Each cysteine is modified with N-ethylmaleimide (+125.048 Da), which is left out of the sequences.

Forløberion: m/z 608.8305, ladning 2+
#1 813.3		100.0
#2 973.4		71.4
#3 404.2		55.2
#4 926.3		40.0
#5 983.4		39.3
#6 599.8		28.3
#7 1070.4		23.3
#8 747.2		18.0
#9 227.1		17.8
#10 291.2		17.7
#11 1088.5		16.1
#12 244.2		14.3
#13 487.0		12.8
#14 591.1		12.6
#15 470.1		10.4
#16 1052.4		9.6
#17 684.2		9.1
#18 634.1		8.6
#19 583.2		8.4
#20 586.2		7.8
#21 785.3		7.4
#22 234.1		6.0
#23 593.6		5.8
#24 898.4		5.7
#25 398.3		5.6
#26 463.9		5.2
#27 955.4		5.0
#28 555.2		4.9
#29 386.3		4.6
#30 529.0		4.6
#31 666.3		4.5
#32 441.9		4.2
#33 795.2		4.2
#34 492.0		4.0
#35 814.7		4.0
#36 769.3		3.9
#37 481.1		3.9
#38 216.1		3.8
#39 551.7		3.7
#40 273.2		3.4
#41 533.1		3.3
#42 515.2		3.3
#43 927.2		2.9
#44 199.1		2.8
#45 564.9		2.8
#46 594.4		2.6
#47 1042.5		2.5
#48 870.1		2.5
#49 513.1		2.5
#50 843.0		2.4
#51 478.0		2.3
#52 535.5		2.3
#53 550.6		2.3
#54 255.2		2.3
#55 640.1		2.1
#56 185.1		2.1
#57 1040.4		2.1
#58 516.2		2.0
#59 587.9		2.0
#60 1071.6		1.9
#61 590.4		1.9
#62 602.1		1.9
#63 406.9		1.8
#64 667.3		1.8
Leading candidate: SRPELTEIGSK
Posterior probability: 0.99
Mods: none
Chemical formula: C51H89N15O19
Calculated mass: 1215.6459 Da
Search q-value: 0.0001
Observed mass: 1215.646 Da
Explained peaks: b7 = 813.3, y9 = 973.4, y4 = 404.2, b8 = 926.3, b9 = 983.4, precursor-H2O^2+ = 599.8, b10 = 1070.4, y7 = 747.2, b2-NH3 = 227.1, y3 = 291.2, b2 = 244.2, y9^2+ = 487.0, b4 = 470.1, b10-H2O = 1052.4, b6 = 684.2, y6 = 634.1, b5 = 583.2, a7 = 785.3, y2 = 234.1, a5 = 555.2, b6-H2O = 666.3, b7-H2O = 795.2, y5 = 533.1, y5-H2O = 515.2, b8 iso1 = 927.2

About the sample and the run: The digest was prepared with trypsin. Fragment spectra were generated by CID and measured on Orbitrap Fusion Lumos. Fragment m/z values are accurate only to about 0.5.